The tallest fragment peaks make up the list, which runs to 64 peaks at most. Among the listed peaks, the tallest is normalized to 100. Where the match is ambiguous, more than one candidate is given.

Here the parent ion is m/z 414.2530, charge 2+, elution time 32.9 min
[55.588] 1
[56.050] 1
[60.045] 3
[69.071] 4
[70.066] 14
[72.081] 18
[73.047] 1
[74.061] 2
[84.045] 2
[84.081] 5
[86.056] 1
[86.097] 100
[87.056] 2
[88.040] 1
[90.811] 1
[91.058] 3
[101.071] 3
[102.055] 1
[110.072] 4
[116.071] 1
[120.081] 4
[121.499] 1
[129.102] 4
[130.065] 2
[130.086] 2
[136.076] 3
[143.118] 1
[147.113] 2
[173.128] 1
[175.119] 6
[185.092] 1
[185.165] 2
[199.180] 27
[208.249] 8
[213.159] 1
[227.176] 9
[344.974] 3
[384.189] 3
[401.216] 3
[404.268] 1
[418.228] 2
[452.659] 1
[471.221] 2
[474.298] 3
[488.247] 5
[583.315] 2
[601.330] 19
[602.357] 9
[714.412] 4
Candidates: {"ILLSPER": "99%"}
PTMs: none | Elemental formula: C37H66N10O11 | Error: +0.2 ppm
Annotated peaks: immonium S (60.045); immonium P (70.066); immonium E-H2O (84.045); immonium L/I (86.097); immonium E (102.055); y1 (175.119); int(SP) (185.092); a2 (199.180); b2 (227.176); y3-NH3 (384.189); y3 (401.216); y4-NH3 (471.221); y4 (488.247); y5-H2O (583.315); y5 (601.330); y6 (714.412)

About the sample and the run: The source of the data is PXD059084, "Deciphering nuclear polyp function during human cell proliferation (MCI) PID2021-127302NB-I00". The sample comes from Homo sapiens. Protein cleavage by trypsin. What were the spectra measured on? Q Exactive HF.